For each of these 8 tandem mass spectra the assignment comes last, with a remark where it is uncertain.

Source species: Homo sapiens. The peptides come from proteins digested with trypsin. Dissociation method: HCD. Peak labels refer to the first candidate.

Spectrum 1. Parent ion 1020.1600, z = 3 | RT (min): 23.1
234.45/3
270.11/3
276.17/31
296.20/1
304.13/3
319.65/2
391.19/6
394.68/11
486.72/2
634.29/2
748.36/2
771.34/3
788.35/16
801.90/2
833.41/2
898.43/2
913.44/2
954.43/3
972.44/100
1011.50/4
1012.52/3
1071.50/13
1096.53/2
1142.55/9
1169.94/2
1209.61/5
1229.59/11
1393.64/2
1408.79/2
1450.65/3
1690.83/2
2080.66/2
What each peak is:
int. PGD	270.11
y2	276.17
b3	296.20
y3	391.19
y8(2+)	394.68
y10(2+)	486.72
y8-17	771.34
y8	788.35
y10-18	954.43
y10	972.44
y11	1071.50
y12	1142.55
y13	1229.59
Top hit: VVPTPGDKVESGQISN(deam)GYSAVPSPGAGDDTR
How sure: 75%
Other contenders: VVPTPGDKVESGQ(deam)ISNGYSAVPSPGAGDDTR [10%]; something unlisted [15%]
Localization is not certain.
Protein: Sodium-dependent serotonin transporter (SLC6A4, P31645)
Measured neutral mass: 3057.458 Da

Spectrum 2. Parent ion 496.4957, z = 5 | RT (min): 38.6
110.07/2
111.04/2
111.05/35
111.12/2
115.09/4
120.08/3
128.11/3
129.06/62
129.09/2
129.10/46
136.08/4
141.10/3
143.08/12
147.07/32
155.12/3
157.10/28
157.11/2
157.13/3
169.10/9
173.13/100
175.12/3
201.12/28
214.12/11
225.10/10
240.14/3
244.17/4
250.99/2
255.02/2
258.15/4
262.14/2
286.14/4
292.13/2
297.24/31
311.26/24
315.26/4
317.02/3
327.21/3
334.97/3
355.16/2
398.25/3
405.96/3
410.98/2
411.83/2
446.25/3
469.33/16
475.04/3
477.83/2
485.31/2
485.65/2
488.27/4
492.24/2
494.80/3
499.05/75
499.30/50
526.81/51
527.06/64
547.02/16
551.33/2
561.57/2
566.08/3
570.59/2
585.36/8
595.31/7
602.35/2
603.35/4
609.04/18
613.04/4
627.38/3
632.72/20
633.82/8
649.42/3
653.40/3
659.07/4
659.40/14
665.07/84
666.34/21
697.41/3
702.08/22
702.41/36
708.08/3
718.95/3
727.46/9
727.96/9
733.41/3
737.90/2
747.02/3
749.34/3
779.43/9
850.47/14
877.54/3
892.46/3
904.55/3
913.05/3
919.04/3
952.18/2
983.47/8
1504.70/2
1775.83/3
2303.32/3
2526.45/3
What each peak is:
y1-18	157.11
a2	173.13
y1	175.12
b2	201.12
b3-18	240.14
b3	258.15
int. GVE	286.14
int. PAAD	355.16
y13(3+)	485.31
y13(3+) 13C	485.65
y15(3+)	547.02
y16(3+)	585.36
y17(3+)	609.04
y18(3+)	632.72
y11(2+)	649.42
y19(3+)	665.07
y20(3+)	708.08
y13-17(2+)	718.95
y13(2+)	727.46
y13(2+) 13C	727.96
y16(2+)	877.54
y17(2+)	913.05
Top hit: TVGVEPAADGKGVVVVIKRRSGQR
How sure: 90%
Other contenders: none
PTMs: none
Molecular formula: C106H188N36O32
Protein: Large ribosomal subunit protein eL28 (RPL28, P46779)
Measured neutral mass: 2477.442 Da

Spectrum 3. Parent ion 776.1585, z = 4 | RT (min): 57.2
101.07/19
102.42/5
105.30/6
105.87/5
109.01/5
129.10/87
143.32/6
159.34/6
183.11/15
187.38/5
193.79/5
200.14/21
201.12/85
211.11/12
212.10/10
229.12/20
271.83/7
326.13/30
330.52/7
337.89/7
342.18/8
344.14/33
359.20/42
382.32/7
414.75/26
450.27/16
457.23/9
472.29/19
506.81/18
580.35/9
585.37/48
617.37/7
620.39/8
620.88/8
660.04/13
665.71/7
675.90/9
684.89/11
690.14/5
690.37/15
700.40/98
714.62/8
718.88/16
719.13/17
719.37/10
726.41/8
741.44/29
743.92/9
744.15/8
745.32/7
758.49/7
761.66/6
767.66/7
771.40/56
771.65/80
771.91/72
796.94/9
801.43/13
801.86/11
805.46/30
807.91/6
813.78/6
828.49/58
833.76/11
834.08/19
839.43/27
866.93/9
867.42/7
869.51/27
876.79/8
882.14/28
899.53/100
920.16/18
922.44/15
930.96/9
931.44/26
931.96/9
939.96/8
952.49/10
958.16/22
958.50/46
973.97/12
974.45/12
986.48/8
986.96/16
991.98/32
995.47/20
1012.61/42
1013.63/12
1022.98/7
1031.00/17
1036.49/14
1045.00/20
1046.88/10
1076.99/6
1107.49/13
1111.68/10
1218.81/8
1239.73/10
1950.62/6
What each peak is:
immonium Q	101.07
int. AK	200.14
a2	201.12
b2-18	211.11
b2	229.12
b3-18	326.13
y3-17	342.18
b3	344.14
y3	359.20
y7(2+)	414.75
y8(2+)	450.27
b4	457.23
y4	472.29
y9(2+)	506.81
y5	585.37
y12-18(2+)	675.90
y12(2+)	684.89
y6	700.40
y24(4+)	718.88
y24(4+) 13C	719.13
y13(2+)	741.44
precursor-18(4+)	771.40
precursor-17(4+)	771.65
precursor-17(4+) 13C	771.91
b13-17(2+)	801.86
y14(2+)	805.46
y7	828.49
b21(3+)	839.43
b14(2+)	866.93
y15(2+)	869.51
y22(3+)	882.14
y8	899.53
b15-18(2+)	922.44
b15(2+)	931.44
y24(3+)	958.16
y24(3+) 13C	958.50
b8-18	974.45
b16-18(2+)	986.48
b16-17(2+)	986.96
b16(2+)	995.47
y9	1012.61
b17-17(2+)	1036.49
b17(2+)	1045.00
b9	1107.49
y10	1111.68
y11	1239.73
Top hit: EVDLKDYEDQQKQLEQVIAKDLLPSR at M+1
How sure: 90%
Other contenders: none
PTMs: none
Molecular formula: C135H222N36O47
Protein: Fibrinogen alpha chain (FGA, P02671)
Measured neutral mass: 3100.605 Da (M+1 peak)

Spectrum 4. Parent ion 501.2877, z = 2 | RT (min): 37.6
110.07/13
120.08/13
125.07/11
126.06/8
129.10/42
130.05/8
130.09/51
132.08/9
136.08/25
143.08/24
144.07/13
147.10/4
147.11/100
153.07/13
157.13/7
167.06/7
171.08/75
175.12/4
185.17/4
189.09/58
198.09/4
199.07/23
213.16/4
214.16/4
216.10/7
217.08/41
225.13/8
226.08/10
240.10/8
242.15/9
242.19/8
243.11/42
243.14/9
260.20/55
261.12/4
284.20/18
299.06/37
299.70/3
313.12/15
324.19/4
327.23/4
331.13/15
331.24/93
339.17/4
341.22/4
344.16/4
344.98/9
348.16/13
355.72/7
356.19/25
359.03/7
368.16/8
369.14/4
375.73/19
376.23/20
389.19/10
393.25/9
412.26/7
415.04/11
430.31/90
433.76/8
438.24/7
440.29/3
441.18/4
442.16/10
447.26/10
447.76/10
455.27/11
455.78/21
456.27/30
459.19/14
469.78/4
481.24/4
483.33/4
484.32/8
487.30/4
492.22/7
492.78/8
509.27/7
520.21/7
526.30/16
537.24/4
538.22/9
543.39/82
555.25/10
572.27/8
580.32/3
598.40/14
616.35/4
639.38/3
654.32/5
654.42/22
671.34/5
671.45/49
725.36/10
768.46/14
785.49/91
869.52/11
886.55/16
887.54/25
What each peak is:
y1-18	129.10
y1-17	130.09
y1	147.11
int. IV-28	185.17
a2	189.09
int. TN-18	198.09
b2-18	199.07
int. IV	213.16
int. QI-28	214.16
int. TN	216.10
b2	217.08
int. QI	242.15
y2-18	242.19
int. NQ	243.11
y2	260.20
int. IVA	284.20
b3-18	313.12
b3	331.13
y3	331.24
int. QIV	341.22
int. TNQ	344.16
int. NQI	356.19
y7(2+)	393.25
int. QIVA	412.26
y4	430.31
b4-18	441.18
b4-17	442.16
int. NQIV	455.27
b4	459.19
y5	543.39
b5-17	555.25
b5	572.27
y6-17	654.42
b6	671.34
y6	671.45
b7-17	725.36
y7-17	768.46
y7	785.49
y8-17	869.52
y8	886.55
Top hit: N(deam)TNQIVAIK
How sure: 99%
Other contenders: none
PTMs: deamidation on N1
Molecular formula: C43H76N12O15
Protein: Cyclin-dependent kinase 7 (CDK7, P50613)
Measured neutral mass: 1000.561 Da

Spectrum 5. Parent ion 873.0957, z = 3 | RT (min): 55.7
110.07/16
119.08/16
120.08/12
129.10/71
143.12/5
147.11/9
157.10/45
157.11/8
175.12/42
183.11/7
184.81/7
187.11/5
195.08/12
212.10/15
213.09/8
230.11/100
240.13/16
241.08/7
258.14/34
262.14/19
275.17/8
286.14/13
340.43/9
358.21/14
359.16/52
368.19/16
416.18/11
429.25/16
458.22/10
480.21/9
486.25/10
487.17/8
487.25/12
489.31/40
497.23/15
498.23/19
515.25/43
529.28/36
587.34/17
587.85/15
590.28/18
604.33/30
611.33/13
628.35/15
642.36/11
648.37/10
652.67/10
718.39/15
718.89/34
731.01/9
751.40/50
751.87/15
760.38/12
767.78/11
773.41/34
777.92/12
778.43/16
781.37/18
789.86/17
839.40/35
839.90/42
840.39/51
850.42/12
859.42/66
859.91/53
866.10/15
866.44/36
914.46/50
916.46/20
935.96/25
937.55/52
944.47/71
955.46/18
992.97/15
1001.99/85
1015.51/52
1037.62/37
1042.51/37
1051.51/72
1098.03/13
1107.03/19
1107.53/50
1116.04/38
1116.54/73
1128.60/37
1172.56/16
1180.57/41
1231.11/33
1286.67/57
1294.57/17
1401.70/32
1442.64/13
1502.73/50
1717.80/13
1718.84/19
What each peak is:
immonium F	120.08
a2	129.10
y1	147.11
b2	157.10
int. TQ-18	212.10
int. TQ	230.11
b3-18	240.13
b3	258.14
y2	262.14
int. DGL	286.14
int. TQE	359.16
b4-18	368.19
int. VTQE	458.22
a5	487.25
y4	489.31
b5-18	497.23
b5	515.25
y5	604.33
y6	751.40
y13(2+)	751.87
y15-18(2+)	850.42
y15(2+)	859.42
y7	914.46
y17-17(2+)	935.96
y17(2+)	944.47
y18-18(2+)	992.97
y18(2+)	1001.99
y8	1015.51
y19-18(2+)	1042.51
y19(2+)	1051.51
y20-18(2+)	1107.03
y20-17(2+)	1107.53
y20(2+)	1116.04
y20(2+) 13C	1116.54
y9	1128.60
y11	1286.67
y12	1401.70
y13	1502.73
y15	1717.80
Top hit: GVTQEVDGLSQTDGTLTYFDKVDK at M+1
How sure: 90%
Other contenders: none
PTMs: none
Molecular formula: C113H178N28O43
Protein: Phospholipid-transporting ATPase IG (ATP11C, Q8NB49)
Measured neutral mass: 2616.265 Da (M+1 peak)

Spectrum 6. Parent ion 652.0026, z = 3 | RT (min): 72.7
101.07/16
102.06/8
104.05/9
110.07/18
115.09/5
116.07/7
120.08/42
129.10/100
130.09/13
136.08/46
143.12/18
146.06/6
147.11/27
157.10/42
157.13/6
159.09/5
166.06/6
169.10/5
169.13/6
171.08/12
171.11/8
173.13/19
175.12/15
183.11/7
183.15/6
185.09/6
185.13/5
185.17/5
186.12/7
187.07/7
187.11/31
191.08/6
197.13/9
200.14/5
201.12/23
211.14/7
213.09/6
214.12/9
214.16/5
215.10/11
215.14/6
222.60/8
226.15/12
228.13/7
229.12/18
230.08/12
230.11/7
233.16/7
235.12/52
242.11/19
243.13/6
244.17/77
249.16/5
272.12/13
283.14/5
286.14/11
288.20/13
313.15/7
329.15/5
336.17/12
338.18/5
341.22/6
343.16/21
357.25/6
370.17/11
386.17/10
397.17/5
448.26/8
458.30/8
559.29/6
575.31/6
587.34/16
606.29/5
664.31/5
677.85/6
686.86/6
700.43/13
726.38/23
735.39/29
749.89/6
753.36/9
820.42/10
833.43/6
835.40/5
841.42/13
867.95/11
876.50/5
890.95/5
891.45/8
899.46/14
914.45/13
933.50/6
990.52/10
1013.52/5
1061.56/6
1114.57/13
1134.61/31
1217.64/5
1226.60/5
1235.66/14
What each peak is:
immonium E	102.06
immonium H	110.07
a1	129.10
y1-17	130.09
immonium Y	136.08
y1	147.11
b1	157.10
int. VP-28	169.13
int. LP-28	183.15
int. PS	185.09
int. NV-28	186.12
int. VP	197.13
int. LP	211.14
int. NV	214.12
int. TL	215.14
y2-18	226.15
int. DN	230.08
int. PH	235.12
int. IE	243.13
y2	244.17
b2	272.12
int. TPS	286.14
int. DNV	329.15
int. PHT	336.17
y3	357.25
b3	386.17
y4	458.30
y10-17(2+)	559.29
y5	587.34
y12-18(2+)	677.85
y12(2+)	686.86
y6	700.43
y13-18(2+)	726.38
y13(2+)	735.39
y15-17(2+)	833.43
y16-17(2+)	890.95
y16-17(2+) 13C	891.45
y16(2+)	899.46
y8-17	933.50
y10	1134.61
y11-18	1217.64
y11	1235.66
Top hit: (carb)-LDNVPHTPSSYIETLPK
How sure: 99%
Other contenders: none
PTMs: carbamylation on the N-terminus
Molecular formula: C87H136N22O29
Protein: Nucleosome assembly protein 1-like 4 (NAP1L4, Q99733)
Measured neutral mass: 1952.986 Da

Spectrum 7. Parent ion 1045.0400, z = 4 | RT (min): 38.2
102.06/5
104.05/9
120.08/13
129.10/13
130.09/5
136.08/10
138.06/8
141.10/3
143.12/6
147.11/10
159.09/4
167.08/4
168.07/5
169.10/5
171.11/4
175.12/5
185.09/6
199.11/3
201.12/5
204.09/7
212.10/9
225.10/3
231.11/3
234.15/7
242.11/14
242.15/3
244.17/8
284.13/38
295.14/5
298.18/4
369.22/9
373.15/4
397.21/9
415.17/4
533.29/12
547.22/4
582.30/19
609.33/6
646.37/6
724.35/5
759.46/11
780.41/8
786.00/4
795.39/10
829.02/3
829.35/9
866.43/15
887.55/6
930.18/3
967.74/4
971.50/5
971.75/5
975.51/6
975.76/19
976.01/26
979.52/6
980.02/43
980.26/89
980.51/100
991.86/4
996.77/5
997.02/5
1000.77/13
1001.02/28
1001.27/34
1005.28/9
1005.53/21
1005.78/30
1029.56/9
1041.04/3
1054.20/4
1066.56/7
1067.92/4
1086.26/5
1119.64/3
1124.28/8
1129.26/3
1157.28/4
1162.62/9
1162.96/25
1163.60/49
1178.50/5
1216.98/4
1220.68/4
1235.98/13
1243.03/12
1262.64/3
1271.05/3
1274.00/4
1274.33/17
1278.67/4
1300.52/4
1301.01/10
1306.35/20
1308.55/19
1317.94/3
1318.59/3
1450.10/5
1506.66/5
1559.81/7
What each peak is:
immonium M	104.05
immonium F	120.08
immonium Y	136.08
immonium W	159.09
y1	175.12
b3-18	242.11
y4	533.29
y5	646.37
y6	759.46
y7	887.55
y32(4+)	980.26
y32(4+) 13C	980.51
y23(3+)	991.86
y33(4+)	1005.53
y33(4+) 13C	1005.78
y24(3+)	1029.56
y26(3+)	1086.26
y9	1119.64
y27(3+)	1124.28
y28(3+)	1162.62
y28(3+) 13C	1162.96
y29(3+)	1216.98
y10	1220.68
y30(3+)	1235.98
y31(3+)	1274.33
Top hit: ASTPN(deam)GYDNGIIWATWKTRWYSMKKTTMKIIPFNR
How sure: 45%
Other contenders: ASTPNGYDN(deam)GIIWATWKTRWYSMKKTTMKIIPFNR [40%]; ASTPNGYDNGIIWATWKTRWYSMKKTTMKIIPFNR at M+1 [5%]
Protein: Fibrinogen gamma chain (FGG, P02679)
Measured neutral mass: 4176.131 Da

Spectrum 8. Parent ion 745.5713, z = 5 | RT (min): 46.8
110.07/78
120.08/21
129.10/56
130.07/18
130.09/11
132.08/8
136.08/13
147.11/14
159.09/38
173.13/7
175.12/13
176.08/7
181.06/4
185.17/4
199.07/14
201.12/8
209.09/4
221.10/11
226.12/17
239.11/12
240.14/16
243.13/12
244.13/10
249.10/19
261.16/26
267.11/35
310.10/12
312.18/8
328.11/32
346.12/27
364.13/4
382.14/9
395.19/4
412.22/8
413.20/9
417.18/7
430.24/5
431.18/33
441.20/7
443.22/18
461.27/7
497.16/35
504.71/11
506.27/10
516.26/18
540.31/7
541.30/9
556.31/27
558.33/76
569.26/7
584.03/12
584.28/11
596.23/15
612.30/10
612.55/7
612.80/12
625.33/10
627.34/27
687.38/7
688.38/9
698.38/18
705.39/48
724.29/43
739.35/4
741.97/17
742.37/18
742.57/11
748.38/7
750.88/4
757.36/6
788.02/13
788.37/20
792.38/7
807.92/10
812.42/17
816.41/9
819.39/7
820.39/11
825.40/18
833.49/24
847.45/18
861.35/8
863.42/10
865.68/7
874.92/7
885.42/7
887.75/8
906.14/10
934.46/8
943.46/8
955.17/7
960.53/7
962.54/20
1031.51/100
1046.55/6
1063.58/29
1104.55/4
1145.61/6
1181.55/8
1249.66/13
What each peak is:
immonium H	110.07
immonium F	120.08
y1-18	129.10
y1-17	130.09
immonium Y	136.08
y1	147.11
immonium W	159.09
int. SL-28	173.13
int. SL	201.12
a2	239.11
y2-17	244.13
b2-18	249.10
y2	261.16
b2	267.11
b3-18	364.13
b3	382.14
int. PSLN	412.22
int. WTE	417.18
b7(2+)	431.18
y4	461.27
b4	497.16
b8(2+)	504.71
int. TEKF	506.27
y5-18	540.31
y5-17	541.30
y5	558.33
b5	596.23
y10(2+)	625.33
y6-18	687.38
y6	705.39
b6	724.29
precursor-17(5+)	741.97
b13(2+)	819.39
b20(3+)	825.40
y7	833.49
b7	861.35
y8	962.54
y9-17	1046.55
y9	1063.58
y10	1249.66
Top hit: HEDDVQHFKVMRDNKGNYFLWTEKFPSLNK at M+1
How sure: 90%
Other contenders: none
PTMs: none
Molecular formula: C169H248N46O48S
Protein: GRB2-related adapter protein 2 (GRAP2, O75791)
Measured neutral mass: 3722.820 Da (M+1 peak)